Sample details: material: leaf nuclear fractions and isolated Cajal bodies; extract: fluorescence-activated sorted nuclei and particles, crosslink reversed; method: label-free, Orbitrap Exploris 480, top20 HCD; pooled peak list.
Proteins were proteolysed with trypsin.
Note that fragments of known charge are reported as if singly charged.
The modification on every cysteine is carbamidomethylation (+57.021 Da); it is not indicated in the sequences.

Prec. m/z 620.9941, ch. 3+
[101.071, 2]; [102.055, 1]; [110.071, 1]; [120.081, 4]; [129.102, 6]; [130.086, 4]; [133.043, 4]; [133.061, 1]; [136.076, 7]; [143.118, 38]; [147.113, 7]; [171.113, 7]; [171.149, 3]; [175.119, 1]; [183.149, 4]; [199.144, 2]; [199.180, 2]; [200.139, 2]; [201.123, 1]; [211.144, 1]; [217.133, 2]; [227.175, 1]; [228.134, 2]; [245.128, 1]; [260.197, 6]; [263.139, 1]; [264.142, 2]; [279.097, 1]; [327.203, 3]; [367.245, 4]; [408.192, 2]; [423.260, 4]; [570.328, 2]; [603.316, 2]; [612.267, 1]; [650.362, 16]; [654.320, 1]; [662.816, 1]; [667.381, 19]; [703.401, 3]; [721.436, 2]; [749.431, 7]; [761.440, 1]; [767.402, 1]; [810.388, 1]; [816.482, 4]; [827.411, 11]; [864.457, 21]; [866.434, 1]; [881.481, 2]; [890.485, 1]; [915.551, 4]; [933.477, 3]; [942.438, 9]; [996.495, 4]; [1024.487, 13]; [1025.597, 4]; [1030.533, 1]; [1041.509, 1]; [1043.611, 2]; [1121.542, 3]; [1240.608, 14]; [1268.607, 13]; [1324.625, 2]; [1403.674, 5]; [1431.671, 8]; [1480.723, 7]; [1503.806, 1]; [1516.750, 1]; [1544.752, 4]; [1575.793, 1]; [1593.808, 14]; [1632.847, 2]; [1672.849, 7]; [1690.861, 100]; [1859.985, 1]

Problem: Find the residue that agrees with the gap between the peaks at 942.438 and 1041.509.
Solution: A gap of 99.071 fits valine (V), residue mass 99.068.

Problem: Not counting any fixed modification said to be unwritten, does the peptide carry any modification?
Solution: No, there is none to report.

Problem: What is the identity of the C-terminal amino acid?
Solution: Lysine [K].

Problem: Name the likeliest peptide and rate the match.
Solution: GLPIRPGEVDCPFYLK (very high)

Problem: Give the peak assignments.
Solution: 102.06 E immonium; 120.08 F immonium; 129.10 y1-H2O; 130.09 y1-NH3; 133.04 C(cam) immonium; 136.08 Y immonium; 143.12 a2; 147.11 y1; 171.11 b2; 183.15 internal-LP-CO; 211.14 internal-LP; 217.13 internal-PF-CO; 245.13 internal-PF; 260.20 y2; 367.25 internal-PIR; 408.19 internal-PFY; 423.26 y3; 570.33 y4; 650.36 internal-PIRPGE; 662.82 y11++; 667.38 y5; 810.39 y6-NH3; 827.41 y6; 942.44 y7; 1024.49 y8-NH3; 1041.51 y8; 1324.63 y11; 1480.72 y12; 1575.79 y13-H2O; 1593.81 y13; 1672.85 y14-H2O; 1690.86 y14

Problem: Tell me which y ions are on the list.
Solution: y1, y2, y3, y4, y5, y6, y7, y8, y11, y12, y13 and y14.

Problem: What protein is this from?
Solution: Zinc finger CCCH domain-containing protein 37 isoform X1 (LOC104230822, A0A1U7WXI1, Nicotiana sylvestris), residues 326 to 341 (other genes whose proteins hold it: 3).

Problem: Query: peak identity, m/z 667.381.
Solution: Peak m/z 667.381 -> y5: the last 5 residues (PFYLK), charge 1+.

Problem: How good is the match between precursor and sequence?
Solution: That is an error of 0.0 ppm, since the calculated m/z is 620.9941.